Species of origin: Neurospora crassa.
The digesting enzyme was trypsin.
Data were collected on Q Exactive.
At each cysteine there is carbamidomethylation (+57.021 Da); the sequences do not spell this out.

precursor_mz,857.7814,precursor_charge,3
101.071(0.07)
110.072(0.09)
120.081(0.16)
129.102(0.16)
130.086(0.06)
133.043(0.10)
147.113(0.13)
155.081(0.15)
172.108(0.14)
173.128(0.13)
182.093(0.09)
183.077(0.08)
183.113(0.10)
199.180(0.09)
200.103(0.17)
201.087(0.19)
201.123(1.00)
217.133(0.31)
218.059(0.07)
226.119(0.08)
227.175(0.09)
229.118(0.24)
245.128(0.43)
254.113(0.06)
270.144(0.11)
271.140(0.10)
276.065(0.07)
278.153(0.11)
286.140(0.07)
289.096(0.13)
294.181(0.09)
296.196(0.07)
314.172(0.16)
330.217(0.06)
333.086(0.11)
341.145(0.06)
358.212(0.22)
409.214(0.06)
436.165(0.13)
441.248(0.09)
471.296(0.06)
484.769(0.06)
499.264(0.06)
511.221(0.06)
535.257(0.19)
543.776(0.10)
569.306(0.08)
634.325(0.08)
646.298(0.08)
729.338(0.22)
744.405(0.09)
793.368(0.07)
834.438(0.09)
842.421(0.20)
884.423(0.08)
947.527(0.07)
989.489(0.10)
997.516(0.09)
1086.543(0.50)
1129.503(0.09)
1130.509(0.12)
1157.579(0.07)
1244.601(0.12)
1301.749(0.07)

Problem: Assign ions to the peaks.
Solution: 1086.543 is y8, 358.212 is int(PFI), 729.338 is y5, 842.421 is y6, 535.257 is y8-NH3²⁺, 200.103 is b2, 120.081 is F immonium, 129.102 is y1-H2O, 172.108 is a2, 147.113 is y1, 436.165 is int(CQF), 1244.601 is y10, 543.776 is y8²⁺, 271.140 is b3, 989.489 is y7, 133.043 is C(cam) immonium, 294.181 is y2, 441.248 is y3, 997.516 is b10-NH3, 182.093 is b2-H2O, 183.077 is b2-NH3, 569.306 is y4, 884.423 is b9-NH3, 646.298 is int(PFICQ), 793.368 is int(PFICQF), 101.071 is a1, 1157.579 is y9, 254.113 is b3-NH3, 130.086 is y1-NH3, 341.145 is b4-NH3, 471.296 is int(PFIL), 511.221 is b6-H2O

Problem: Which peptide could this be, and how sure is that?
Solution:
1. QAASGNKPFILSLSAPFICQFFK [very high]

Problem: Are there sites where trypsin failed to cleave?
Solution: Missed sites: 0.

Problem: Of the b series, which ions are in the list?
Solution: b2 and b3.

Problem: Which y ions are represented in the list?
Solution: y1, y2, y3, y4, y5, y6, y7, y8, y9 and y10.

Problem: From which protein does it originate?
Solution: adenosine kinase (NCU00414, Q7RYP8), residues 288 to 310.